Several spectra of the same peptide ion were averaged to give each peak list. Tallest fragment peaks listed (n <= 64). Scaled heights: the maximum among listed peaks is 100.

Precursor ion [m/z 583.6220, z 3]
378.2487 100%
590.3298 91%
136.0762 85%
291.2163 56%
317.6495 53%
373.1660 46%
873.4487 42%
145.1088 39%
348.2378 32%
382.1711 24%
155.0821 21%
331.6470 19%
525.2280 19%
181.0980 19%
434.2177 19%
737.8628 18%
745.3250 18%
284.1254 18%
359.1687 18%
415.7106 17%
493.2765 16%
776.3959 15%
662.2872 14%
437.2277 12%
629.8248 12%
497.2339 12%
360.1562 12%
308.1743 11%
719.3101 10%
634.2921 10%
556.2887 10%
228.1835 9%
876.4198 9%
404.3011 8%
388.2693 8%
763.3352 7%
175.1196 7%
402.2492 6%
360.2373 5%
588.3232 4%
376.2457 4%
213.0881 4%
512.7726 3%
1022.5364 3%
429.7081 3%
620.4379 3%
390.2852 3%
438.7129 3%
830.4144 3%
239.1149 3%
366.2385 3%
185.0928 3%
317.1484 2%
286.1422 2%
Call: (+144.10)-YGC(+57.02)HTLPGEPDSK(+144.10)
Estimated confidence: 99%
Modified residues: an iTRAQ 4-plex tag on the N-terminus, carbamidomethylation on C3 and an iTRAQ 4-plex tag on K13
Elemental formula: C70[13C]6H117N19[15N]2O24S
Backbone bonds with an ion: 10 of 12
Order not shown by the fragments: G2-C3, G8-E9
What each peak is: 291.2163 [y(1)+], 378.2487 [y(2)+], 493.2765 [y(3)+], 590.3298 [y(4)+], 776.3959 [y(6)+], 873.4487 [y(7)+], 437.2277 [y(7)++], 308.1743 [b(1)+], 525.2280 [b(3)+], 662.2872 [b(4)+], 331.6470 [b(4)++], 763.3352 [b(5)+], 382.1711 [b(5)++], 876.4198 [b(6)+], 438.7129 [b(6)++], 360.2373 [y(2)-H2O+], 745.3250 [b(5)-H2O+], 373.1660 [b(5)-H2O++], 429.7081 [b(6)-H2O++], 497.2339 [a(3)+], 634.2921 [a(4)+], 155.0821 [internal PG], 185.0928 [internal PD-CO], 213.0881 [internal PD], 239.1149 [internal HT], 284.1254 [internal PGE], 136.0762 [Y immonium], 145.1088 [cleaved tag]

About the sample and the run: The specimen is from Plasmodium falciparum. Fragmentation type: HCD.